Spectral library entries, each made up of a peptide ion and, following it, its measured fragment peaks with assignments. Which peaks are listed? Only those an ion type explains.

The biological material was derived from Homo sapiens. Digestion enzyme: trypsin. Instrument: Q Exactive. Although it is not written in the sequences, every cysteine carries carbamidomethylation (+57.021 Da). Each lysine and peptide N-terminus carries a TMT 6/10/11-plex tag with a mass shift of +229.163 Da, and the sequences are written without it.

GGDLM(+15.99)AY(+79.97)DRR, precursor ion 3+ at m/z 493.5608
<pre>
689.275, 29.4 <y4>
572.327, 61.8 <b4>
510.721, 12.3 <y7 2+>
487.558, 10.7 <p-H2O 3+>
478.721, 31.8 <y7-CH4SO 2+>
472.228, 49.1 <p-CH4SO 3+>
459.242, 100.0 <b3>
331.220, 6.8 <y2>
223.628, 2.1 <y3 2+>
216.042, 6.9 <immonium Y(ph)>
175.119, 6.6 <y1>
166.114, 20.4 <y2 2+>
112.087, 2.0 <immonium R-NH3>
</pre>
Chance of being right: 98%

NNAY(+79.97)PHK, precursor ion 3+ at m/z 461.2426
<pre>
772.327, 56.9 <b4>
610.391, 42.6 <y3>
529.298, 100.0 <b3>
513.339, 30.3 <y2>
501.305, 12.2 <a3>
458.261, 25.5 <b2>
376.282, 39.0 <y1>
305.700, 13.5 <y3 2+>
257.173, 8.5 <y2 2+>
216.042, 36.6 <immonium Y(ph)>
110.072, 2.3 <immonium H>
</pre>
Chance of being right: 90%

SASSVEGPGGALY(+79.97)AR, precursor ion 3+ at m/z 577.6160
<pre>
1052.458, 12.9 <y10-H2O>
941.424, 23.6 <y9>
884.403, 41.2 <y8>
847.440, 82.8 <b7>
829.431, 7.1 <b7-H2O>
790.418, 81.6 <b6>
787.349, 100.0 <y7>
762.423, 9.3 <a6>
730.328, 54.9 <y6>
673.307, 33.1 <y5>
661.375, 60.4 <b5>
643.365, 18.5 <b5-H2O>
633.381, 14.2 <a5>
602.270, 45.6 <y4>
571.612, 6.2 <p-H2O 3+>
562.307, 58.1 <b4>
544.297, 22.9 <b4-H2O>
534.313, 4.7 <a4>
489.186, 23.6 <y3>
475.275, 8.6 <b3>
471.216, 16.6 <y9 2+>
457.266, 1.9 <b3-H2O>
442.705, 64.8 <y8 2+>
388.244, 3.4 <b2>
357.121, 1.2 <int. LY(+79.97)>
283.140, 2.6 <int. PGGA>
269.124, 1.9 <int. GPGG>
246.156, 2.0 <y2>
212.103, 4.4 <int. GPG>
175.119, 3.3 <y1>
155.082, 3.6 <int. GP>
102.055, 1.4 <immonium E>
</pre>
Chance of being right: 99%